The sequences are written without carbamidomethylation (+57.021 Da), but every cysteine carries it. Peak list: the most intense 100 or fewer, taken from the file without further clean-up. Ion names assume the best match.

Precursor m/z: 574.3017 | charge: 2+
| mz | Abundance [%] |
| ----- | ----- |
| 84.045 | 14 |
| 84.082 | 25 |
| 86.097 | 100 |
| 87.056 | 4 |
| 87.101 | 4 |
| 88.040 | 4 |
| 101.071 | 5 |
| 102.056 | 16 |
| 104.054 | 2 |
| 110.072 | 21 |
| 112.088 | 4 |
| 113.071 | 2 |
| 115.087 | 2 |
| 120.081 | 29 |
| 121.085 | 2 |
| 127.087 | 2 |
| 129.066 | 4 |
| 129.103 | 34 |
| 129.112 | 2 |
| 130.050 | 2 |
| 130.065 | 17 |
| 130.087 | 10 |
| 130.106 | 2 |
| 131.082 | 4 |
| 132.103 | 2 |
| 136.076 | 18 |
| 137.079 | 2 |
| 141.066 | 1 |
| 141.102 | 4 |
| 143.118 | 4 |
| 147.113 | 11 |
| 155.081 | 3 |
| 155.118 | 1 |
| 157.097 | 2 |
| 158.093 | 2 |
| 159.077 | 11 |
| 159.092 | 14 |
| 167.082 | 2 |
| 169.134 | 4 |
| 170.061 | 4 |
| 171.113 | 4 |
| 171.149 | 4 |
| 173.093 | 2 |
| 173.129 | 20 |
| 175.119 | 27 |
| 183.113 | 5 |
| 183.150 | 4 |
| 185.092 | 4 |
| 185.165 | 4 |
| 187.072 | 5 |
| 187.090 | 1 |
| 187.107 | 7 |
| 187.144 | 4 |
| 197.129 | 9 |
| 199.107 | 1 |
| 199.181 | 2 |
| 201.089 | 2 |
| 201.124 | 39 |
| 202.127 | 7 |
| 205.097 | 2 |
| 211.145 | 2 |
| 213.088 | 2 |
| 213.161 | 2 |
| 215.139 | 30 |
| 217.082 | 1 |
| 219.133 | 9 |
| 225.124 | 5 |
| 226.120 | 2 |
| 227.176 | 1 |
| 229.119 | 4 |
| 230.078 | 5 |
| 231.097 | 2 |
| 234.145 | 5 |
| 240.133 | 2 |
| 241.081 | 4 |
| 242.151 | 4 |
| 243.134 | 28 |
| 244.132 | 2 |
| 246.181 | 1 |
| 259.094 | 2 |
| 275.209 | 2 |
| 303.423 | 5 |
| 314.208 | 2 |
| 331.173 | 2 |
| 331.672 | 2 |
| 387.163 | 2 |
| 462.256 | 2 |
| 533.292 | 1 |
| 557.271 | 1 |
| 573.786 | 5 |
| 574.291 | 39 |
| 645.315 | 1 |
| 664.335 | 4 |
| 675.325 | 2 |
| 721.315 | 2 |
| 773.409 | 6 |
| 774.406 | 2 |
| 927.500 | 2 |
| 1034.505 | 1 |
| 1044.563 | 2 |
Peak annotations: 147.113: y1 +K | 234.145: y2 +S | 462.256: y4 +LD | 533.292: y5 +A | 664.335: y6 +M | 243.134: b2 +IE | 129.103: y1-H2O | 130.087: y1-NH3 | 225.124: b2-H2O | 215.139: a2 | 84.045: E-H2O immonium | 84.082: K-NH3 immonium | 86.097: L/I immonium | 88.040: D immonium | 101.071: Q immonium | 102.056: E immonium | 104.054: M immonium | 87.101: L/I immonium+i
Possible peptides:
* IELQMALDSK [0.99]
Molecular formula: C49H86N12O17S; Monoisotopic mass: 1146.5955 Da; Intensity explained: 40%; From protein: Rho-associated protein kinase 2 (ROCK2, A0ABI7XUY4); Residues: 1103-1112; Measured neutral mass: 1146.589 Da; Order taken from the database: I1-E2, L3-Q4, L7-D8

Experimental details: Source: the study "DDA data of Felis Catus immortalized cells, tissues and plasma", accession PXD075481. The material is from Felis catus. Sample conditions: material: brain tissue; health: healthy. Digestion of the proteins employed trypsin. These are HCD spectra acquired on Q Exactive HF.